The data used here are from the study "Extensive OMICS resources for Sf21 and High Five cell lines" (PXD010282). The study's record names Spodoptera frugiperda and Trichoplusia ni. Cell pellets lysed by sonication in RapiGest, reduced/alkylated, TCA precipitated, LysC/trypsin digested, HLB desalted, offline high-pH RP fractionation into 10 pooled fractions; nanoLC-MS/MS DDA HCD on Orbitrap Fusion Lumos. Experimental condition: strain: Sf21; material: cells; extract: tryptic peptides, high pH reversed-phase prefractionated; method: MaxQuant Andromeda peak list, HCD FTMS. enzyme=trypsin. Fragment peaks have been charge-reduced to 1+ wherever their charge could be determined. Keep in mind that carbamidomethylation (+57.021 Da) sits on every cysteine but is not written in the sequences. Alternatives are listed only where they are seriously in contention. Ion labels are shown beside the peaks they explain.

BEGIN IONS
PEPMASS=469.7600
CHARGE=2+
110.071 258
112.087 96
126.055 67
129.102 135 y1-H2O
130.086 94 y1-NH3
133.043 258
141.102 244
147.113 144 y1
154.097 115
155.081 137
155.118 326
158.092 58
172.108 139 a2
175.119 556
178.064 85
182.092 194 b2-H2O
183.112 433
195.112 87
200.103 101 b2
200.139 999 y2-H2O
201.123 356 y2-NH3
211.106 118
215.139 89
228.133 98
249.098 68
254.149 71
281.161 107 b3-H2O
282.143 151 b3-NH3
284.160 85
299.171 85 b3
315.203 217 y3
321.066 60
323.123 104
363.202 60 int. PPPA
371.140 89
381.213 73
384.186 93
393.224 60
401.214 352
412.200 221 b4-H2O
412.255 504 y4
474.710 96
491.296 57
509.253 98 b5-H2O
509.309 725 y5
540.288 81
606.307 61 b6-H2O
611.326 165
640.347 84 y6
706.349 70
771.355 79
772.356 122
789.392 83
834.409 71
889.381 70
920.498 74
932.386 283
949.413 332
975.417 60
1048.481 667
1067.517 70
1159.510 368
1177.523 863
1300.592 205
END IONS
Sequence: QAVMPPPAK (high, 99%)
Modified residues: none; Error: -0.1 ppm; Explained intensity: 36%; Bond coverage: 6 of 8; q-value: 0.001; Precursor neutral mass: 937.505 Da; Residues whose order the peaks leave open: Q1-A2, P7-A8